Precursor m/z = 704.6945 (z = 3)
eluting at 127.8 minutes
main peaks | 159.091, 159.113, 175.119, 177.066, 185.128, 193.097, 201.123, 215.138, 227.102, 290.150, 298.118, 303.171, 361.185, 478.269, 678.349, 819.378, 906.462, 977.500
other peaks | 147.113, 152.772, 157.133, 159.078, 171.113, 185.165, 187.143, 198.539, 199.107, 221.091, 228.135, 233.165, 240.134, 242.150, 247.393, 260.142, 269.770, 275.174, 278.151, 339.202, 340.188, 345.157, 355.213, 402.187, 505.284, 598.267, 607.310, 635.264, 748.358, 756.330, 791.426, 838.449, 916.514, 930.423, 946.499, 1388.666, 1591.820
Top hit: GYTSWAIGLSVADLAESIMK, probability 90%
PTMs: none | Precursor mass error: +0.4 ppm | Intensity explained: 36% | Bonds covered: 9 of 19 | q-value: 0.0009 | From protein: L-lactate dehydrogenase A chain (LDHA, P00338) | Residues: 246-265 | Organism: Homo sapiens | Measured neutral mass: 2111.062 Da | Order not shown by the fragments: G1-Y2, T3-V11, S17-I18
Explained peaks:
147.113,y1 +K
278.151,y2 +M
478.269,y4 +SI
607.310,y5 +E
678.349,y6 +A
791.426,y7 +L
906.462,y8 +D
977.500,y9 +A
946.499,y18^2
221.091,b2 +GY
260.142,y2-H2O
193.097,a2
242.150,int AIG
345.157,int SWA
159.091,immonium W

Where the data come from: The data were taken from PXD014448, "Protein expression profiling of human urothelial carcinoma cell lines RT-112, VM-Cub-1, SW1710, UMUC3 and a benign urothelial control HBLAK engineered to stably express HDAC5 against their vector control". Species of origin: Homo sapiens. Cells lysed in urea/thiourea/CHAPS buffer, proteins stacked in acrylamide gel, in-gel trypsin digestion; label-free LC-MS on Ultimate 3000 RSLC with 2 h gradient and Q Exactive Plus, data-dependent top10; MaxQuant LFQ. Proteins were subjected to digestion with trypsin. Frag. method: HCD.